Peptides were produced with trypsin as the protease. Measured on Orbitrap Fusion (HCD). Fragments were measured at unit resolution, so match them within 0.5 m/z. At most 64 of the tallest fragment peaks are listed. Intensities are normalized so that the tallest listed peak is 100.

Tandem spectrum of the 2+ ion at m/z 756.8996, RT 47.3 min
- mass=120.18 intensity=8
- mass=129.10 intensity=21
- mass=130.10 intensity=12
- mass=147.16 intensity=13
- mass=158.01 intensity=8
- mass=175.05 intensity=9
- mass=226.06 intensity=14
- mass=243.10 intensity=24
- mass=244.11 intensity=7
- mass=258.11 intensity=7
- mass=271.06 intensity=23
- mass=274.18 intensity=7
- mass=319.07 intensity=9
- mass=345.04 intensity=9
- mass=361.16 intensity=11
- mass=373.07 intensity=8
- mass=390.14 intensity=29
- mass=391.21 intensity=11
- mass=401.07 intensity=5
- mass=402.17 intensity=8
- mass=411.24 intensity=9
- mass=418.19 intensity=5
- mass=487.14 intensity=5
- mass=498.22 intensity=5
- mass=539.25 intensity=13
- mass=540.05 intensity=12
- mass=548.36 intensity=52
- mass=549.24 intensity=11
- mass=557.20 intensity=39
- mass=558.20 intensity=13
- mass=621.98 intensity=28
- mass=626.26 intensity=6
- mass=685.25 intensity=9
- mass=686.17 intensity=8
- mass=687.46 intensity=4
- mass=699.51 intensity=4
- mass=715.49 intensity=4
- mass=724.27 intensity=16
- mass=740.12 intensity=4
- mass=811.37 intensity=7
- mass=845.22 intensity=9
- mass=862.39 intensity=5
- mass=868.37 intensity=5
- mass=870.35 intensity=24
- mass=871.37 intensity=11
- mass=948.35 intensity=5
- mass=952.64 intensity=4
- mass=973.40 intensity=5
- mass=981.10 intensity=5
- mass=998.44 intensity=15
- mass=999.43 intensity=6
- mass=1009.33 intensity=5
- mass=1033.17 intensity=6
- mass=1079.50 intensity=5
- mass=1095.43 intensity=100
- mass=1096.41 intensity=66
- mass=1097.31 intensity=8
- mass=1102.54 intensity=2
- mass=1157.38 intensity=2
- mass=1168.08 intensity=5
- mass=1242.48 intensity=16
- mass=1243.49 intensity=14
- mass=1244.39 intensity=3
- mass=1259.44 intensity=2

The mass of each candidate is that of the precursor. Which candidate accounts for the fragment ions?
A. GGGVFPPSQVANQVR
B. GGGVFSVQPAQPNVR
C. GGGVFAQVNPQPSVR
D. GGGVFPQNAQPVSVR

Option: D; peptide: GGGVFPQNAQPVSVR. Counting the matched b and y ions gives 12 for A, 10 for B, 10 for C and 14 for D.

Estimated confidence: 99%
Interpreted peaks:
mz,ion
158.01,y1-NH3
175.05,y1
243.10,a4
271.06,b4
274.18,y2
361.16,y3
390.14,a5
401.07,b5-NH3
418.19,b5
487.14,a6
539.25,y5-H2O or y10-H2O(2+)
548.36,y10(2+)
557.20,y5
558.20,y5 iso1
621.98,y11(2+)
626.26,b7-NH3
685.25,y6
811.37,b9-NH3
870.35,y8
871.37,y8 iso1
998.44,y9
999.43,y9 iso1
1095.43,y10
1096.41,y10 iso1
1242.48,y11
1243.49,y11 iso1